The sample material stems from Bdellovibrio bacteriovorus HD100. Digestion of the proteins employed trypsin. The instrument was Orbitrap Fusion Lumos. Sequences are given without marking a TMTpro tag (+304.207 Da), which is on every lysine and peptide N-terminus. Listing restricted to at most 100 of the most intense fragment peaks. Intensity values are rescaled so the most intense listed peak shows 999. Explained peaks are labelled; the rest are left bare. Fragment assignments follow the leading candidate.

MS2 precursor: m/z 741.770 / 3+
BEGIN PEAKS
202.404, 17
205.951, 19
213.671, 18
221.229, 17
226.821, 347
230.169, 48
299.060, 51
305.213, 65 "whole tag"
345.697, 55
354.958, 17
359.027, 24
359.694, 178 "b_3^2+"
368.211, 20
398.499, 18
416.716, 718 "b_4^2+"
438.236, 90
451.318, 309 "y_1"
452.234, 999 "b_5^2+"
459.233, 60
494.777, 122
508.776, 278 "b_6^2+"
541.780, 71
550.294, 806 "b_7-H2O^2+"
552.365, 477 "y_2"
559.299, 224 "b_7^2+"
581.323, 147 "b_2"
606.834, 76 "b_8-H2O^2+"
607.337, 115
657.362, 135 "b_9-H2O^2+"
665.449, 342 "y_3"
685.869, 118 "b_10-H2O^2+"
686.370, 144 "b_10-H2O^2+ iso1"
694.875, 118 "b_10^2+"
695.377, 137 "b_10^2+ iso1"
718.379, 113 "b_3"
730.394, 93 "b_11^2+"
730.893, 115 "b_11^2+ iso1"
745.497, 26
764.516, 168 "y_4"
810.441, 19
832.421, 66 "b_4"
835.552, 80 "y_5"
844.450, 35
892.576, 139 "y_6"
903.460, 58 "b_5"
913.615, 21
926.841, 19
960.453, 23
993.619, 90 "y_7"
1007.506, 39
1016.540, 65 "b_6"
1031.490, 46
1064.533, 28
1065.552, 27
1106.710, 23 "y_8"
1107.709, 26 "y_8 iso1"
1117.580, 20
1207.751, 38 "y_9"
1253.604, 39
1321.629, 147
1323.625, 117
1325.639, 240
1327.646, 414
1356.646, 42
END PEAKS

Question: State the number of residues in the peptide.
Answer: The peptide is 15 residues long.

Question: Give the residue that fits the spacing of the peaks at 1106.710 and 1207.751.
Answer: The spacing comes out at 101.041. That corresponds to threonine (T), residue mass 101.048.

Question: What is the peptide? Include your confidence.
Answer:
- EFHNALTLTGAVLTK, probability 99%
Further peaks fit a co-eluting peptide: FASSFYGPFR/2 at m/z 741.89, with 844.450 b_5, 960.453 y_8, 1007.506 b_6, 1031.490 y_9, 1064.533 b_7